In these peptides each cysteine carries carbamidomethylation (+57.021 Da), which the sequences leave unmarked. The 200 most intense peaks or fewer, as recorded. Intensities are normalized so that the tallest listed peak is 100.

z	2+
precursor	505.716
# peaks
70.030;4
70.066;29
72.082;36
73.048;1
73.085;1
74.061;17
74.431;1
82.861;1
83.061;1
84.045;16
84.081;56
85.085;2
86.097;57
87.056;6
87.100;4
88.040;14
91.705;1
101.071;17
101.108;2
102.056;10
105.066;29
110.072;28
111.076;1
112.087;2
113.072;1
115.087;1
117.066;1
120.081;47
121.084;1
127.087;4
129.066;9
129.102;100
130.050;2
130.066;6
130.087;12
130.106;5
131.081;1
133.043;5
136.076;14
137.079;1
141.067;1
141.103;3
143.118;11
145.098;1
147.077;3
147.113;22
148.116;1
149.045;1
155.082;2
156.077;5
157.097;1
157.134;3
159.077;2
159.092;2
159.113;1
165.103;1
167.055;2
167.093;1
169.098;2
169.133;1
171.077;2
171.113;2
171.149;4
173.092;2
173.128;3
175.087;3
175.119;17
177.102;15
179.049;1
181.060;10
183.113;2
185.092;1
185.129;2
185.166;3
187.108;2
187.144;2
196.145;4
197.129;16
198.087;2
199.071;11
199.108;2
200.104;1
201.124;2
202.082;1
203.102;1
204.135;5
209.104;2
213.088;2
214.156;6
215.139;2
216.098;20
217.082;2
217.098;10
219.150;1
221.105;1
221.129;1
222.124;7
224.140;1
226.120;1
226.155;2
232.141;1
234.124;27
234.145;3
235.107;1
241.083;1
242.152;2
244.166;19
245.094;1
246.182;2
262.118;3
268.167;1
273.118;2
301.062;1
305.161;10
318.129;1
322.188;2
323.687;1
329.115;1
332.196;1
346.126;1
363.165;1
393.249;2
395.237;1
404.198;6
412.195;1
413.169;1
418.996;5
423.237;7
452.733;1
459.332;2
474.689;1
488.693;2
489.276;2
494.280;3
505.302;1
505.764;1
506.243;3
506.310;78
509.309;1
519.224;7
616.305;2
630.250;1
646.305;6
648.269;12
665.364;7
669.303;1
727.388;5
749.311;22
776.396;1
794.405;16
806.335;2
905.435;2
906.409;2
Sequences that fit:
#1 NFTEDCPK - 90%
Mods: only the fixed ones | Formula: C42H63N11O16S | Monoisotopic mass: 1009.4175 Da | Explained intensity: 41% | Backbone bonds with an ion: 6 of 7 | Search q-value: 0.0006 | Precursor neutral mass: 1009.417 Da | Residues the ladder does not order: N1-F2
Annotated peaks: 70.066 imm(P); 74.061 imm(T); 84.045 imm(E-H2O); 84.081 imm(K-NH3); 85.085 imm(K-NH3) isotope; 87.056 a1; 88.040 imm(D); 101.108 imm(K); 102.056 imm(E); 120.081 imm(F); 121.084 imm(F) isotope; 129.102 y1-H2O; 130.087 y1-NH3; 133.043 imm(C(cam)); 147.113 y1; 148.116 y1 isotope; 226.155 y2-H2O; 234.124 a2; 244.166 y2; 245.094 b2-NH3; 262.118 b2; 346.126 TED internal; 363.165 b3; 404.198 y3; 519.224 y4; 630.250 y5-H2O; 648.269 y5; 749.311 y6

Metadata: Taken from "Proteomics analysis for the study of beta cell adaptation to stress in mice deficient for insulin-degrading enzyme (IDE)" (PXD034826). Material from Mus musculus was analysed. Sample conditions: strain: NOD; material: pancreatic islets. Proteolysis was carried out with trypsin. Tandem mass spectra were obtained on timsTOF. Note that fragments of known charge are reported as if singly charged.